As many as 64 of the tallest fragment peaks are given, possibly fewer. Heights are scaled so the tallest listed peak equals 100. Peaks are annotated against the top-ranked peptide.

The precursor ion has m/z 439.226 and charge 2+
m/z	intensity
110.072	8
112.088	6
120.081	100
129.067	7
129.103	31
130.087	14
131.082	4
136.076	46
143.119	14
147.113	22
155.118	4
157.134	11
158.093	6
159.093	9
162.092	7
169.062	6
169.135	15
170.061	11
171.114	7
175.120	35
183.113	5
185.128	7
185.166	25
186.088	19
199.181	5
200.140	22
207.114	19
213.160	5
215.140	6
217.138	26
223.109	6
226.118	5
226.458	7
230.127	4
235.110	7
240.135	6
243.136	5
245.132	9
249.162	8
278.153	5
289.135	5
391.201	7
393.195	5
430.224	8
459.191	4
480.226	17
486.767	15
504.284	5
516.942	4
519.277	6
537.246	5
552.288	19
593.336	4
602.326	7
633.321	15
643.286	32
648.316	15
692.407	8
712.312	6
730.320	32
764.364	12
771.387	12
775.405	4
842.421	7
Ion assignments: 112.09 [imm. R-NH3]; 158.09 [y1-NH3]; 175.12 [y1]; 217.14 [a2]; 245.13 [b2]; 391.20 [y3]; 430.22 [precursor-H2O^2]; 504.28 [y4]; 633.32 [y5]; 764.36 [y6]
Interpretation: IMEIESR (80%); LMEIESR (15%)
I/L variants: identical fragment masses.
Measured neutral mass: 876.437 Da

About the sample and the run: Protease: trypsin. Fragmentation method: HCD.